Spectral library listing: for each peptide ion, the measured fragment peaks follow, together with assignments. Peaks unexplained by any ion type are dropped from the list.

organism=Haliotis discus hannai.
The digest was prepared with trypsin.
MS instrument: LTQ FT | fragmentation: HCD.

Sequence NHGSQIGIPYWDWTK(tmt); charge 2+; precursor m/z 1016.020
136.076 82 immonium Y, 195.087 83 internal HG, 224.113 81 a2, 230.170 999 cleaved tag, 233.128 105 internal PY-CO, 235.082 716 b2-NH3
252.109 948 b2, 261.123 85 internal PY, 292.104 137 b3-NH3, 309.130 269 b3, 376.275 670 y1, 378.151 107 b4-H2O
379.134 85 b4-NH3, 396.162 210 b4, 477.323 457 y2, 506.210 175 b5-H2O, 507.194 161 b5-NH3, 524.221 350 b5
562.229 111 internal PYWD, 609.308 80 a6, 620.276 86 b6-NH3, 637.305 162 b6, 663.401 785 y3, 676.314 91 b7-H2O
677.297 173 b7-NH3, 694.326 386 b7, 778.426 255 y4, 779.417 146 a8, 807.409 120 b8, 949.991 95 y14-H2O^2+
964.512 181 y5, 1224.623 943 y7, 1394.727 75 y9, 1395.729 107 y9 M+1
Confidence: 99%